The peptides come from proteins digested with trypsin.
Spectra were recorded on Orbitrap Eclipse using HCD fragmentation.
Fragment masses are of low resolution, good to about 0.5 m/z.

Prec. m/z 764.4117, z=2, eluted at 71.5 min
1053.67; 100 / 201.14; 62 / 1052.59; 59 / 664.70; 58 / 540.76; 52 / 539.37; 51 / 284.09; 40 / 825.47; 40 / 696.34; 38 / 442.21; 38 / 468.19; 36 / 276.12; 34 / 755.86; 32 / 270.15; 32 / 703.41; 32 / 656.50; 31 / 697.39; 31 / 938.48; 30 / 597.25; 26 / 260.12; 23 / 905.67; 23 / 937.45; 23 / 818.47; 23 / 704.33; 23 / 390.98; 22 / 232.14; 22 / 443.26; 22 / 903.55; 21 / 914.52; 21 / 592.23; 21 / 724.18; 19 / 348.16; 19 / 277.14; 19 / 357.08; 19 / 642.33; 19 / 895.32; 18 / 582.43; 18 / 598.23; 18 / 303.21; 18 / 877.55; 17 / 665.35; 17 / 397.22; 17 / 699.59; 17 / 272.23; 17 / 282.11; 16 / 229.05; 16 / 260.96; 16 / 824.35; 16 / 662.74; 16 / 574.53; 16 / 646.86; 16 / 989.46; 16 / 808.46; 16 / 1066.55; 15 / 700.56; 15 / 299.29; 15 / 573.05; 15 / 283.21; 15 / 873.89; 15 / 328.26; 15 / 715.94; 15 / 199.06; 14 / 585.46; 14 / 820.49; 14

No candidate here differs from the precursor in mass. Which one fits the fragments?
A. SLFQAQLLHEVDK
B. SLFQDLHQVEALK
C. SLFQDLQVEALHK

C, peptide SLFQDLQVEALHK.

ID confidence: 0.99
Peak annotations: b2 = 201.14; y2 = 284.09; b3 = 348.16; y3 = 397.22; y4 = 468.19; y5 = 597.25; y6 = 696.34; y7 = 824.35; y8 = 937.45; y9 = 1052.59